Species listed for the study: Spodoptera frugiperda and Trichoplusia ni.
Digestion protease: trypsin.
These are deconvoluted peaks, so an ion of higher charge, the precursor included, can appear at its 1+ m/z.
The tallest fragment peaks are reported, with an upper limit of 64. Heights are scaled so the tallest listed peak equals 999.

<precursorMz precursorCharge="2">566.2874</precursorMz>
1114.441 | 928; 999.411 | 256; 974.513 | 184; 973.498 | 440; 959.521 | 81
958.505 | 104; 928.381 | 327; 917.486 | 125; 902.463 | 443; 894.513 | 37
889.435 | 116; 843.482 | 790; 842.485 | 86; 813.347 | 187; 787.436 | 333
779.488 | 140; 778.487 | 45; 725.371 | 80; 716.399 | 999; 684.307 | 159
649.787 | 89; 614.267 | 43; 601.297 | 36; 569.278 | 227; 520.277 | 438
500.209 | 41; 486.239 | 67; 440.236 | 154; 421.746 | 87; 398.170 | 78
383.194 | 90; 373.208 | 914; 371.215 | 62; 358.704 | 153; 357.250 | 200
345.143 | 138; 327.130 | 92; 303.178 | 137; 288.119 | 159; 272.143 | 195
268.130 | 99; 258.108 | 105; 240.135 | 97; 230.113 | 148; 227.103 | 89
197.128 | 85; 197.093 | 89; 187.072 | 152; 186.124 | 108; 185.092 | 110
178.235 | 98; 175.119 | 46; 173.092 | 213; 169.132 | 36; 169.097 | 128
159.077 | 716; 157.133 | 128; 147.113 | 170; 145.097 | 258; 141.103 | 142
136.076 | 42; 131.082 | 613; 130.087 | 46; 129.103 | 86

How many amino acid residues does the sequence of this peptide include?
Residues: 11.

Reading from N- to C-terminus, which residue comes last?
Lysine, symbol K.

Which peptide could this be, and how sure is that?
SAADAPVFPEK
Estimated confidence: almost certain, 99%

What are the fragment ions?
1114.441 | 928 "?"; 999.411 | 256 "?"; 974.513 | 184 "?"; 973.498 | 440 "y9"; 959.521 | 81 "?"
958.505 | 104 "?"; 928.381 | 327 "?"; 917.486 | 125 "?"; 902.463 | 443 "y8"; 894.513 | 37 "?"
889.435 | 116 "?"; 843.482 | 790 "?"; 842.485 | 86 "?"; 813.347 | 187 "?"; 787.436 | 333 "y7"
779.488 | 140 "?"; 778.487 | 45 "?"; 725.371 | 80 "?"; 716.399 | 999 "y6"; 684.307 | 159 "?"
649.787 | 89 "?"; 614.267 | 43 "?"; 601.297 | 36 "?"; 569.278 | 227 "?"; 520.277 | 438 "y4"
500.209 | 41 "?"; 486.239 | 67 "?"; 440.236 | 154 "?"; 421.746 | 87 "?"; 398.170 | 78 "b5-18"
383.194 | 90 "int(DAPV)"; 373.208 | 914 "y3"; 371.215 | 62 "?"; 358.704 | 153 "y6^2"; 357.250 | 200 "?"
345.143 | 138 "b4"; 327.130 | 92 "b4-18"; 303.178 | 137 "?"; 288.119 | 159 "?"; 272.143 | 195 "?"
268.130 | 99 "?"; 258.108 | 105 "int(AAD)"; 240.135 | 97 "?"; 230.113 | 148 "b3"; 227.103 | 89 "int(PE)"
197.128 | 85 "int(PV)"; 197.093 | 89 "?"; 187.072 | 152 "int(AD)"; 186.124 | 108 "?"; 185.092 | 110 "?"
178.235 | 98 "?"; 175.119 | 46 "?"; 173.092 | 213 "?"; 169.132 | 36 "int(PV-28)"; 169.097 | 128 "int(AP)"
159.077 | 716 "b2"; 157.133 | 128 "?"; 147.113 | 170 "y1"; 145.097 | 258 "?"; 141.103 | 142 "int(AP-28)"
136.076 | 42 "?"; 131.082 | 613 "a2"; 130.087 | 46 "y1-17"; 129.103 | 86 "y1-18"

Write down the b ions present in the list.
b2, b3 and b4.

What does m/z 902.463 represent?
m/z 902.463 is y8: the last 8 residues (DAPVFPEK), charge 1+.

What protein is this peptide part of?
Serine/arginine repetitive matrix protein 1-like (LOC118275661, A0A9R0DDX8, Spodoptera frugiperda), residues 845 to 855; the same sequence is also encoded elsewhere (other genes: 2).

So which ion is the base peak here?
Peak m/z 716.399 -> y6: the last 6 residues (PVFPEK), charge 1+.